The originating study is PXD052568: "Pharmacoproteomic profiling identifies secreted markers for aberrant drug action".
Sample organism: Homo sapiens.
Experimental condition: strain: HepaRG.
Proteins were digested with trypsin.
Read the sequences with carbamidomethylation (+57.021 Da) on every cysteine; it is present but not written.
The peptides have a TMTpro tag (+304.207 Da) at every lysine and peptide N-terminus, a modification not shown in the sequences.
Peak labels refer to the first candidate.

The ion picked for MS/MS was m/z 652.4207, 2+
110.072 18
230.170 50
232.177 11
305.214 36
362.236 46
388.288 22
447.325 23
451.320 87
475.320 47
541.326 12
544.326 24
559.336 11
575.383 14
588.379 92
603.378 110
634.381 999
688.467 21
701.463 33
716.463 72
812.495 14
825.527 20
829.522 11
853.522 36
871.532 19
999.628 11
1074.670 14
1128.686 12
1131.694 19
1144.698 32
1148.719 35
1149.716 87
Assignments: {"110.072": "immonium H", "305.214": "intact tag", "362.236": "b(1)", "447.325": "a(2)", "451.320": "y(1)", "475.320": "b(2)", "575.383": "a(4)", "588.379": "y(2)", "603.378": "b(4)", "688.467": "a(5)", "701.463": "y(3)", "716.463": "b(5)", "812.495": "y(5)-NH3", "825.527": "a(6)", "829.522": "y(5)", "853.522": "b(6)"}
Peptide: GLAGLHK
Reliability: 40%
Other possibilities: GLAGHLK (prob. 35%)
The order of two neighbouring residues is in doubt.
Observed mass: 1302.827 Da